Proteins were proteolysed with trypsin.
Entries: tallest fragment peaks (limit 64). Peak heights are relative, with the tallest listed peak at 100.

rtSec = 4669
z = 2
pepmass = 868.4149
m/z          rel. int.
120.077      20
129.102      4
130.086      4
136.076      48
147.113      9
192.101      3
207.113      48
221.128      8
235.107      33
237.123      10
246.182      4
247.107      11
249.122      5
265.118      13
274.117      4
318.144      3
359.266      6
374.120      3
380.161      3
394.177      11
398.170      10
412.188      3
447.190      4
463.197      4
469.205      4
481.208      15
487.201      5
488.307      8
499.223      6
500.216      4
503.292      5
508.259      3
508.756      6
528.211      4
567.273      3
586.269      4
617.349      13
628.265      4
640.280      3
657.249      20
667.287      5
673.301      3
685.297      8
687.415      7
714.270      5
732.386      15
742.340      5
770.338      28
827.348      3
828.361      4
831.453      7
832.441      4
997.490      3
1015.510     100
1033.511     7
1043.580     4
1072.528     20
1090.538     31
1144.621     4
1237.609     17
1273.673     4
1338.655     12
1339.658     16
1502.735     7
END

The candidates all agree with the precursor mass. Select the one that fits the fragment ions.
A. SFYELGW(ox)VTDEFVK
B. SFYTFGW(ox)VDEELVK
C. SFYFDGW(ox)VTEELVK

The answer is SFYTFGW(ox)VDEELVK, option B. Matched b and y ion counts: 5 for A, 14 for B and 8 for C.

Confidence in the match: probable
Peak labels: y(1)+ (147.113), y(2)+ (246.182), y(3)+ (359.266), y(4)+ (488.307), y(5)+ (617.349), y(6)+ (732.386), y(7)+ (831.453), y(8)+ (1033.511), y(9)+ (1090.538), y(10)+ (1237.609), y(11)+ (1338.655), b(2)+ (235.107), b(3)+ (398.170), b(4)+ (499.223), y(1)-H2O+ (129.102), y(1)-NH3+ (130.086), y(8)-H2O+ (1015.510), y(8)-H2O++ (508.259), y(8)-NH3++ (508.756), y(9)-H2O+ (1072.528), b(3)-H2O+ (380.161), b(4)-H2O+ (481.208), b(6)-H2O+ (685.297), a(2)+ (207.113), internal TF-CO (221.128), internal YT-CO (237.123), internal YT-H2O (247.107), internal TF (249.122), internal YT (265.118), internal DEE (374.120), internal FYT-H2O (394.177), internal FYT (412.188), internal YTFG (469.205), internal DEEL (487.201), imm. Y (136.076), y(11)+ iso1 (1339.658)